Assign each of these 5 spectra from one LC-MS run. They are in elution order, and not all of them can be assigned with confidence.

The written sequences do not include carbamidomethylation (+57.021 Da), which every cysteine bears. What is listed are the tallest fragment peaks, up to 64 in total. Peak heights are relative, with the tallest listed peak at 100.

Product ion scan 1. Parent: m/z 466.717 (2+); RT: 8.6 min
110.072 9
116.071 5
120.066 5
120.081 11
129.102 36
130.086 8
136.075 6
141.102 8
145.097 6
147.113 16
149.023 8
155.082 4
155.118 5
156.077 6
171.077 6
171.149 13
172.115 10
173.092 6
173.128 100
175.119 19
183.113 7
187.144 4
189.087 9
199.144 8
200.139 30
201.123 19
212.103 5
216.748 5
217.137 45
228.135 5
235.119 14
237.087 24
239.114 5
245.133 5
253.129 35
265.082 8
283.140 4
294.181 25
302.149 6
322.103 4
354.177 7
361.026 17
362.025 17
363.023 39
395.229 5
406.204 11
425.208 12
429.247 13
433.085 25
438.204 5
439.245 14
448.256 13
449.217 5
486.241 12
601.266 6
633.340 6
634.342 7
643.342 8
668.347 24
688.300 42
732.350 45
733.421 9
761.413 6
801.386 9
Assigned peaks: 110.072 (immonium H), 175.119 (y1+), 217.137 (a2+), 245.133 (b2+), 486.241 (y4+), 601.266 (y5+), 688.300 (y6+), 801.386 (y7+)
Candidate peptides:
1. MLSDSSHR, probable, 85%
PTMs: none
Taxon: Phaffia rhodozyma
Residues the ladder does not order: S5-H7

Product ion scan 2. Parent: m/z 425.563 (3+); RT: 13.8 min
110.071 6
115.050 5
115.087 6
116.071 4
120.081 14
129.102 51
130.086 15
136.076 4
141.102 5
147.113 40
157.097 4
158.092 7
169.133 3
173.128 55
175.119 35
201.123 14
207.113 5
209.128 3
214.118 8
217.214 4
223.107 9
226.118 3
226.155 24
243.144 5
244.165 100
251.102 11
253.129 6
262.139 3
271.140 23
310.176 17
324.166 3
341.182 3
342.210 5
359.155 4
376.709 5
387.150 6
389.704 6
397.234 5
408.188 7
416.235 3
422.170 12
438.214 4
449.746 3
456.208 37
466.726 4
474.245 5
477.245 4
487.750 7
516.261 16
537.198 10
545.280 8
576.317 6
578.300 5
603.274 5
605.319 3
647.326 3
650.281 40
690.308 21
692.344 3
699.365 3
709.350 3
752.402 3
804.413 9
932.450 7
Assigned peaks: 120.081 (immonium F), 129.102 (y1-H2O+), 130.086 (y1-NH3+), 147.113 (y1+), 226.155 (y2-H2O+), 244.165 (y2+), 341.182 (y3-H2O+), 342.210 (b2+), 359.155 (KDD internal), 449.746 (b7-H2O++), 456.208 (y4-H2O+), 477.245 (K[+114.0429]SF internal), 516.261 (b8++), 576.317 (b4+), 699.365 (y6+)
Candidate peptides:
1. VK[+114.0429]SFPKDDPK, outside chance, 35%

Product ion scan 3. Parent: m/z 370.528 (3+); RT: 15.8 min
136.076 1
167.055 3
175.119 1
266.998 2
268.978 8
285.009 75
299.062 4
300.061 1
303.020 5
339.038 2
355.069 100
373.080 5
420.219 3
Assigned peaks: 175.119 (y1+), 420.219 (y4+)
Candidate peptides:
1. SAHPSPLSASR, uncertain, 60%

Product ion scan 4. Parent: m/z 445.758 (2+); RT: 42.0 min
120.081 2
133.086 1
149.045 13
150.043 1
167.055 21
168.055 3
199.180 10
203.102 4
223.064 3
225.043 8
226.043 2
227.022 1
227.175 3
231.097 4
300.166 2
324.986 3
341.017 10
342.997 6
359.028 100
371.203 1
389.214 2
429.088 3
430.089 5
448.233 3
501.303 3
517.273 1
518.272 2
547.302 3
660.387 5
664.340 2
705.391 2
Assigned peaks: none
Candidate peptides: unidentified

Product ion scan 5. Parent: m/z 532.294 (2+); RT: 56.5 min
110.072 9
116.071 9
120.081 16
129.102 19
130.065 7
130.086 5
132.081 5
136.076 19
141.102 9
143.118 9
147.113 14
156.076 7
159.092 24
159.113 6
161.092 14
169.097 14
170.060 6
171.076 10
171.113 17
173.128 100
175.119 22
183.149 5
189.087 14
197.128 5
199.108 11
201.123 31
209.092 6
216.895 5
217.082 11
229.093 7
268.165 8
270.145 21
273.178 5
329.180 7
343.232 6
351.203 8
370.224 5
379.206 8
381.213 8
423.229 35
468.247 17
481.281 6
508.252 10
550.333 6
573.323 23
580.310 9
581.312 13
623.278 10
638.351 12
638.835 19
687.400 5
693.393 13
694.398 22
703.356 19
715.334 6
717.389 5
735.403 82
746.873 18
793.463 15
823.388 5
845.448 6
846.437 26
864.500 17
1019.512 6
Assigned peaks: 120.081 (immonium F), 129.102 (y1-H2O+), 130.086 (y1-NH3+), 147.113 (y1+), 173.128 (a2+), 201.123 (b2+), 268.165 (PGL internal), 329.180 (b3+), 381.213 (y3+), 423.229 (y8-H2O++), 468.247 (y4+), 638.351 (y6+), 717.389 (y7-H2O+), 735.403 (y7+), 845.448 (y8-H2O+), 846.437 (y8-NH3+)
Candidate peptides:
1. SIQPGLSSFK, probable, 90%
PTMs: none
Taxon: Phaffia rhodozyma
Residues the ladder does not order: S1-I2, G5-L6, S8-F9
Probable second peptide in the scan: TSETRPVSLDEFGR (3+), giving 175.119 (y1+), 189.087 (b2+), 379.206 (y3+), 508.252 (y4+), 623.278 (y5+), 1019.512 (y9+)

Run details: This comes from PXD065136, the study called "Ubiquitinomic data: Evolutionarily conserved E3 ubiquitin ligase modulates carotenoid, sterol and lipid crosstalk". Sample source (organism): Phaffia rhodozyma. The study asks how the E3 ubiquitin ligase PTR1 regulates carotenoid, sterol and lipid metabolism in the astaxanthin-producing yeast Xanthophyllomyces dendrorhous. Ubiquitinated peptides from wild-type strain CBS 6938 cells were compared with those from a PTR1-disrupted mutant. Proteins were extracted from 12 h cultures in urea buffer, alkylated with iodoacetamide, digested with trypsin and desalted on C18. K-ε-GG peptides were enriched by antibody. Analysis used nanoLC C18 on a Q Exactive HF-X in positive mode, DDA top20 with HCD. Sample conditions: strain: CBS 6938; genotype: wild type; material: cells; time: 12 h culture; extract: K-ε-GG ubiquitin remnant peptide enrichment. Digestion was done with trypsin. The measurements used Q Exactive HF-X as the mass spectrometer and HCD for fragmentation.